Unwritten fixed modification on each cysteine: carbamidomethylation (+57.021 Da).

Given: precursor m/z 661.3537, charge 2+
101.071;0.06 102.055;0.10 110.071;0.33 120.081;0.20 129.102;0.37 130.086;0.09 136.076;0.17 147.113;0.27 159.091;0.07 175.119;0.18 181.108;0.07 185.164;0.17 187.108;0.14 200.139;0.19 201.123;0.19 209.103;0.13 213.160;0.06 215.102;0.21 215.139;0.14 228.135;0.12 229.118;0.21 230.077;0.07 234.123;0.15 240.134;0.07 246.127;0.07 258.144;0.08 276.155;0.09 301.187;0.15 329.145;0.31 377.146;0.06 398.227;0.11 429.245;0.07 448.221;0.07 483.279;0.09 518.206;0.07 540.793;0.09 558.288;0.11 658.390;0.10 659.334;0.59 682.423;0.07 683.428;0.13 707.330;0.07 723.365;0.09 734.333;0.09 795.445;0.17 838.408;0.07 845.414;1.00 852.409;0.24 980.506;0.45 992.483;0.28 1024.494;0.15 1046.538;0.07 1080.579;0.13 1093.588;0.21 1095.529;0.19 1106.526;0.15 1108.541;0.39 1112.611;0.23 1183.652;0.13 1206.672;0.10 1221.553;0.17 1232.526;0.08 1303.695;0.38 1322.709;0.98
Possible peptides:
1) DLLKEYGNIEK	99%
Chemical formula: C59H96N14O20
Matched intensity: 22%
Neutral mass: 1320.693 Da
Order not fixed by the main ion series: Y6-I9
Peak annotations: 102.055: imm. E; 129.102: y1-18; 130.086: y1-17; 136.076: imm. Y; 147.113: y1; 201.123: a2; 229.118: b2; 258.144: y2-18; 276.155: y2; 723.365: y6; 852.409: y7; 980.506: y8; 1093.588: y9; 1206.672: y10

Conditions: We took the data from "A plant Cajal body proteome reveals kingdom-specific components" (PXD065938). The material is from Nicotiana benthamiana. Enzyme: trypsin. Processing: isotope clusters collapsed and converted to charge 1; other peaks left as measured.